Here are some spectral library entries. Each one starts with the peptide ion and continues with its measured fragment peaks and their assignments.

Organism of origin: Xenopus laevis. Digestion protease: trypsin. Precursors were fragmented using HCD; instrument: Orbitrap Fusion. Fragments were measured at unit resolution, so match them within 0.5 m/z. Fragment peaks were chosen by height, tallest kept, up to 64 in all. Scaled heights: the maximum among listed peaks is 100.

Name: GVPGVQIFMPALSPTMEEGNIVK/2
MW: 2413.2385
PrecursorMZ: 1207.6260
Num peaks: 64
129.17 18 a2+ or y1-H2O+
136.12 12
155.15 16
183.22 15
185.08 36
211.18 13
213.17 26
214.15 14
226.13 17 a3+
243.15 11
254.20 17 b3+
339.17 19
355.16 12
382.33 56
383.22 14
389.23 11
454.32 13
468.19 14
495.30 36
496.27 11
530.32 12 y5+
538.39 12 b6+
614.39 12
615.38 15
642.27 30 y6-NH3+
651.32 12 b7+
659.46 11 y6+ or y12++
697.28 10
728.34 12
771.62 10
773.46 21
774.40 11
775.41 11
799.44 11
929.32 17 b9+
979.30 11
985.57 11
1072.60 20
1076.61 30
1077.54 18
1117.52 20 y10+
1118.56 15 y10+ isotope
1129.82 25 y21++
1130.65 21
1145.78 29
1195.59 16
1204.50 19 y11+
1205.51 18
1240.43 14
1267.73 28
1317.63 21 y12+
1340.48 14
1401.79 33
1402.75 38
1403.82 25
1485.71 100 y14+
1486.70 74 y14+ isotope
1487.72 28
1549.36 24
1612.88 13
1616.81 19 y15+
1617.85 21 y15+ isotope
1763.72 26 y16+
1764.87 13 y16+ isotope
Match probability: 0.99